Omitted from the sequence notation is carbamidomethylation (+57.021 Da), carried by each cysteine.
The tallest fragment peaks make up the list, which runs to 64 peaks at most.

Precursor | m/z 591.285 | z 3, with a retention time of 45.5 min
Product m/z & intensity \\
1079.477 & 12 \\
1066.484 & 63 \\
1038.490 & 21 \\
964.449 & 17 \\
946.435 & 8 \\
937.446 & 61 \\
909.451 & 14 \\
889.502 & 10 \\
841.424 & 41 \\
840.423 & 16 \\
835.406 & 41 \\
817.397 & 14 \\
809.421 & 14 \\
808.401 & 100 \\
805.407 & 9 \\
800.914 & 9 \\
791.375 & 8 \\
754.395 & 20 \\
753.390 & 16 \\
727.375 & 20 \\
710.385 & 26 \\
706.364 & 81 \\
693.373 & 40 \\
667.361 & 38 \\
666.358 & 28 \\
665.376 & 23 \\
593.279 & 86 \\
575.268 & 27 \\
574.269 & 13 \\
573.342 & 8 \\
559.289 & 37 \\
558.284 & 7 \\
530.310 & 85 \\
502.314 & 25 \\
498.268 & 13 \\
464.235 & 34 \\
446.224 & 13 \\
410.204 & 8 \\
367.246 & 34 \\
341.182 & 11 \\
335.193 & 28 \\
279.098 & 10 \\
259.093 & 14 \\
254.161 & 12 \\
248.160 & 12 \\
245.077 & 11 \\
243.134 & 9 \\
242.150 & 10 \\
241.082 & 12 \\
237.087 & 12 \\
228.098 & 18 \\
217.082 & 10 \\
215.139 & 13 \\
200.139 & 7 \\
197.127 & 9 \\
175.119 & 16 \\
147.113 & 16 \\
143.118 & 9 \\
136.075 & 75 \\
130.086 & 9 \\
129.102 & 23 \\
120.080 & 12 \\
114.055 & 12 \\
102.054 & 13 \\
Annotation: 147.11 is y1, 248.16 is y2, 335.19 is y3, 464.24 is y4, 593.28 is y5, 706.36 is y6, 835.41 is y7, 964.45 is y8, 1079.48 is y9, 254.16 is b2, 367.25 is b3, 530.31 is b4, 693.37 is b5, 808.40 is b6, 937.45 is b7, 1066.48 is b8, 129.10 is y1-18, 130.09 is y1-17, 446.22 is y4-18, 575.27 is y5-18, 817.40 is y7-18, 946.44 is y8-18, 175.12 is b3-18^2, 791.38 is b6-17, 502.31 is a4, 665.38 is a5, 909.45 is a7, 1038.49 is a8, 215.14 is int(EI-28), 217.08 is int(ES), 241.08 is int(EE-18), 243.13 is int(EI), 245.08 is int(DE), 259.09 is int(EE), 279.10 is int(YD), 102.05 is imm E, 136.08 is imm Y
Sequences that fit:
- RPIYYDEEIEESTK - 0.99
Mods: none; Chemical formula: C78H118N18O29; Monoisotopic mass: 1770.8312 Da; Cleavages seen: 12 of 13; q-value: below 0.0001; Protein: Uncharacterized protein (KIW84_040770, A0A9D5AKI6); Location: 99-112; Measured neutral mass: 1770.833 Da; Stretches of unproven order: R1-P2

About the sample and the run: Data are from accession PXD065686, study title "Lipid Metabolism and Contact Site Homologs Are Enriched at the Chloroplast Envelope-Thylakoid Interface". Source organism: Lathyrus oleraceus. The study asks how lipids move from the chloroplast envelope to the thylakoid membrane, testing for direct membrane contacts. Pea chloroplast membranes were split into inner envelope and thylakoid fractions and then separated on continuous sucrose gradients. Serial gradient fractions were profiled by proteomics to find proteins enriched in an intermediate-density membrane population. Conditions of this sample: material: chloroplast membrane fraction; extract: sucrose gradient membrane fraction, in-gel tryptic digest. The digestion used trypsin. These spectra were measured on Orbitrap Eclipse.